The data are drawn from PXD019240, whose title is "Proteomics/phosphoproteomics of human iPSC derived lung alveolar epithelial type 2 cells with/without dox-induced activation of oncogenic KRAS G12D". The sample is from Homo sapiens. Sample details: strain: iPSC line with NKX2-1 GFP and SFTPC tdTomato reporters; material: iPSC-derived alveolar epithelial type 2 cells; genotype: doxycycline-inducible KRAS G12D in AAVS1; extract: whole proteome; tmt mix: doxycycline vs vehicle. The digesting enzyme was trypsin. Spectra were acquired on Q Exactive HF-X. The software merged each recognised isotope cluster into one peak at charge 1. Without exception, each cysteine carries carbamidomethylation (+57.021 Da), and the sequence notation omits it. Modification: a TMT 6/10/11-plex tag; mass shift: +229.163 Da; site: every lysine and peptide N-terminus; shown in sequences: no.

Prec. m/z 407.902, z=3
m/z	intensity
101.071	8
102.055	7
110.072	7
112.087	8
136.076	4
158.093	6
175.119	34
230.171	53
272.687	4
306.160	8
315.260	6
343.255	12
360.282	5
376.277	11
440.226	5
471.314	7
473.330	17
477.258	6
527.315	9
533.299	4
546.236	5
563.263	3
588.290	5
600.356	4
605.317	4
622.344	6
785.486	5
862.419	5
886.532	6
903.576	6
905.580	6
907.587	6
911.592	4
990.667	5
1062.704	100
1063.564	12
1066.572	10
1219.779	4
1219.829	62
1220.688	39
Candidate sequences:
  IQEQYRR (prob. 0.95)
Modified residues: only the fixed ones; Chemical formula: C50[13C]4H89N16[15N]O15; Theoretical neutral mass: 1220.6829 Da; Matched intensity: 33%; Backbone bonds with an ion: 4 of 6; Protein match: Ferrochelatase, mitochondrial (FECH, P22830)
Interpreted peaks: imm Q 101.07 | imm E 102.06 | imm R-NH3 112.09 | imm Y 136.08 | y1-NH3 158.09 | y1 175.12 | cleaved tag 230.17 | a1 315.26 | b1 343.26 | y6 2+ 440.23 | b2 471.31 | y3-NH3 477.26 | b3 600.36 | y4-NH3 605.32 | y4 622.34 | y6-NH3 862.42